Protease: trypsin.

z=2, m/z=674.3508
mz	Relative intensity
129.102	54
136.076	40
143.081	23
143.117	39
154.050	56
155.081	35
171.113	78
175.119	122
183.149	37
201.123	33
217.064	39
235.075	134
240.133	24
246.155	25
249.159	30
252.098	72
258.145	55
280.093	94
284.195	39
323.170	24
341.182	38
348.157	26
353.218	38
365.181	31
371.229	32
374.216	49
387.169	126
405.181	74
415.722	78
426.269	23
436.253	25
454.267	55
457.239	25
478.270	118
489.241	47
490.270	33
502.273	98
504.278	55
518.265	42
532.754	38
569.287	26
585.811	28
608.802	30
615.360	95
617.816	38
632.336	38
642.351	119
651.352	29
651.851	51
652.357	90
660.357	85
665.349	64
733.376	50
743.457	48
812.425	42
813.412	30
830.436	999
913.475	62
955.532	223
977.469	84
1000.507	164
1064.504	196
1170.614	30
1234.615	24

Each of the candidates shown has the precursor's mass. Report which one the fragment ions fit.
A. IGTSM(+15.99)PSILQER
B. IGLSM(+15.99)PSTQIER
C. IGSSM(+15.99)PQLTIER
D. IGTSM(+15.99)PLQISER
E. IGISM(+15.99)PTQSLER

Candidate E: IGISM(+15.99)PTQSLER.

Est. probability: 99%
Assigned peaks: {"a2": 143.12, "b2": 171.11, "y1": 175.12, "IS internal": 201.12, "SM(+15.99)-H2O internal": 217.06, "SM(+15.99) internal": 235.08, "GIS-H2O internal": 240.13, "GIS internal": 258.15, "b3": 284.20, "ISM(+15.99) internal": 348.16, "b4-H2O": 353.22, "b4": 371.23, "GISM(+15.99) internal": 405.18, "y7++": 415.72, "b5-CH4SO": 454.27, "y8-CH4SO++": 457.24, "y8++": 489.24, "a5": 490.27, "y4": 504.28, "b5": 518.27, "y9++": 532.75, "y11-CH4SO++": 585.81, "y11-H2O++": 608.80, "y11++": 617.82, "y5": 632.34, "precursor-CH4SO++": 642.35, "precursor-H2O++": 665.35, "y6": 733.38, "y7-H2O": 812.43, "y7-NH3": 813.41, "y7": 830.44, "y8-CH4SO": 913.48, "y8": 977.47, "y9-CH4SO": 1000.51, "y9": 1064.50, "y11-CH4SO": 1170.61, "y11": 1234.62}